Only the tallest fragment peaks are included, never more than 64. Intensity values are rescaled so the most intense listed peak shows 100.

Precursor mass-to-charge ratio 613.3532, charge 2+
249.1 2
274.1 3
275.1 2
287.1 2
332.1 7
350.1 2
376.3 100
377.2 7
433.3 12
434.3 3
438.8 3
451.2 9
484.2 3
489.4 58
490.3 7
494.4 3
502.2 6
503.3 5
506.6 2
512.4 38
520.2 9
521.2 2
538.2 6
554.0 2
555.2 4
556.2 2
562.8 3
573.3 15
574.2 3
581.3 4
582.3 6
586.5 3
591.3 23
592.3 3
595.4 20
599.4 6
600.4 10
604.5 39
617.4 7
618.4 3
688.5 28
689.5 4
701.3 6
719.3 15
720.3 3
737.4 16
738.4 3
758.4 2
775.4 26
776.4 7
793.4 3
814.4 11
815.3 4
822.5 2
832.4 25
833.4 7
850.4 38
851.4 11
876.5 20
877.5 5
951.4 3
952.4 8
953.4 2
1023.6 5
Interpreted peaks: y1 +K(tmt) at 376.3, y2 +L at 489.4, y3 +Q at 617.4, y4 +A at 688.5, y5 +S at 775.4, y6 +T at 876.5, y6²⁺ at 438.8, y7 +F at 1023.6, y7²⁺ at 512.4, y8²⁺ +T at 562.8, b4 at 451.2, b5 +S at 538.2, b7 +AQ at 737.4, b8 +L at 850.4, y3-H2O at 599.4, y3-NH3 at 600.4, y5-NH3 at 758.4, b3-H2O at 332.1, b4-H2O at 433.3, b5-H2O at 520.2, b6-H2O at 591.3, b7-H2O at 719.3, b8-H2O at 832.4, a6 at 581.3, precursor-H2O²⁺ at 604.5, y1 M+1 at 377.2, b4-H2O M+1 at 434.3, y2 M+1 at 490.3, b6-H2O M+1 at 592.3, y3 M+1 at 618.4, y4 M+1 at 689.5, b7 M+1 at 738.4, y5 M+1 at 776.4, b8 M+1 at 851.4, y6 M+1 at 877.5
Best match: TTFTSAQLK(tmt) (prob. 99%)
Mods: a TMT 6/10/11-plex tag on K9
Formula: C52[13C]4H93N12[15N]O17
Precursor error: +0.1 ppm
Intensity explained: 80%
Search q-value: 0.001

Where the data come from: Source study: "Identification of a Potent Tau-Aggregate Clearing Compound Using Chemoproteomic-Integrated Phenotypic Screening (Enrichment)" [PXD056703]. Sample from Homo sapiens. The sample: strain: SH-SY5Y; material: cell lysate; extract: streptavidin enrichment of probe-labelled proteins. Digest: trypsin. How were the spectra acquired? On Orbitrap Fusion Lumos, using CID. Expect fragment mass errors of up to 0.5 m/z.